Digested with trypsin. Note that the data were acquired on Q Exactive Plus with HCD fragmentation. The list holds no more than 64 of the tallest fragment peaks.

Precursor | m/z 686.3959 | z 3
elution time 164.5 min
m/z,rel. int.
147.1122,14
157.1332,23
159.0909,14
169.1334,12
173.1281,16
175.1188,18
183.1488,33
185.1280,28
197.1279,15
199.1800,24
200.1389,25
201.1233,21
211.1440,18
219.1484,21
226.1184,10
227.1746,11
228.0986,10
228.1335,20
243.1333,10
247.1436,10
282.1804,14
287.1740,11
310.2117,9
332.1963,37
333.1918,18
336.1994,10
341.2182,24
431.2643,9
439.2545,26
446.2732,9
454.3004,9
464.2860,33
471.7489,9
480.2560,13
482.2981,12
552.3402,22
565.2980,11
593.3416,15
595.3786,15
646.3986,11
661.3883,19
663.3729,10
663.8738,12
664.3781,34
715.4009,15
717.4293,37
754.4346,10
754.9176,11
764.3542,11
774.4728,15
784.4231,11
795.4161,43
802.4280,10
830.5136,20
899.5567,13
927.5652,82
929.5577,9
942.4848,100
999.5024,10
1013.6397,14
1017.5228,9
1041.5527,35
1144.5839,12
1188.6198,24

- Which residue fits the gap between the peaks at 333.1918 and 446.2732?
  The observed gap, 113.0814, agrees with the residue mass of leucine or isoleucine (L/I), 113.0841.

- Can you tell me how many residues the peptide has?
  Length: 19 residues.

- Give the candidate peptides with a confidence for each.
  PVLEIYSASGLPLASLLWK [99%]

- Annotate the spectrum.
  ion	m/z
y1 +K	147.11
y2 +W	333.19
y3 +L	446.27
y6 +ASL	717.43
y7 +L	830.51
y8 +P	927.57
y8 2+	464.29
b2 +PV	197.13
b3 +L	310.21
b4 +E	439.25
b5 +I	552.34
b6 +Y	715.40
b7 +S	802.43
b10 +ASG	1017.52
y13-NH3 2+	663.37
b7-H2O	784.42
b9-H2O	942.48
a2	169.13
internal PLA	282.18
internal PLASL	482.30
internal PLASLL	595.38
imm. W	159.09
y13-NH3 2+ iso1	663.87

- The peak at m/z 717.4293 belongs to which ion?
  It is y6 at m/z 717.4293: the last 6 residues (ASLLWK), charge 1+.

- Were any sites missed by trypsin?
  No missed cleavages.

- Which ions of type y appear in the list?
  y1, y2, y3, y6, y7 and y8.

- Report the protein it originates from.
  Vacuolar protein sorting-associated protein 16 homolog (Vps16, Q920Q4), residues 64 to 82.